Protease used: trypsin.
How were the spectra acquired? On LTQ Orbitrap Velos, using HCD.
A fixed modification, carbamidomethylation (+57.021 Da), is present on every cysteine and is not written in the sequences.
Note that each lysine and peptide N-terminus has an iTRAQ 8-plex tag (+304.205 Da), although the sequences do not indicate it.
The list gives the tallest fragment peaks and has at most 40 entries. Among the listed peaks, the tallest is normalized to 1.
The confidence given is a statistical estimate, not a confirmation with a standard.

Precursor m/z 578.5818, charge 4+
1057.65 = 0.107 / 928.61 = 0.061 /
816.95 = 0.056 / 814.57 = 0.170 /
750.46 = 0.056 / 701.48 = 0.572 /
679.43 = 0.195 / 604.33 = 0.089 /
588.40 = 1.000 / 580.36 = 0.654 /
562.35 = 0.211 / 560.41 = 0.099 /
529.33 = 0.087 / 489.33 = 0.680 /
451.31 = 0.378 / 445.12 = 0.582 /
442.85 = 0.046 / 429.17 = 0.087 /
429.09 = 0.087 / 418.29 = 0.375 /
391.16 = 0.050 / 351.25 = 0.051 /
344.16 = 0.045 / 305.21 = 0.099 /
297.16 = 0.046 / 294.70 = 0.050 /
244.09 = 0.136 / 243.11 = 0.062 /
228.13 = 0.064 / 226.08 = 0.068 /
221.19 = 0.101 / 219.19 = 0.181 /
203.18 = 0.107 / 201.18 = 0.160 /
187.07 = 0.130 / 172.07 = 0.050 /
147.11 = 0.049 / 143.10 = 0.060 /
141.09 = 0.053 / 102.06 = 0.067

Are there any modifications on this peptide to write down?
The answer is no.

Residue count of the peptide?
16 residues in total.

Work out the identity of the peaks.
- y1, 451.31
- y2, 580.36
- y3, 679.43
- y4, 750.46
- b1, 418.29
- b2, 489.33
- b3, 588.40
- b4, 701.48
- b5, 814.57
- b6, 928.61
- b7, 1057.65
- y2-H2O, 562.35
- a3, 560.41
- int GN, 172.07
- int GE, 187.07
- int NE-H2O, 226.08
- int LN, 228.13
- int GNA, 243.11
- int NE, 244.09
- int NEF, 391.16
- E immonium, 102.06
- cleaved tag, 305.21

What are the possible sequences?
IAVILNEFGEGNAVEK - 99%

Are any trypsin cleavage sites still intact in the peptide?
Zero.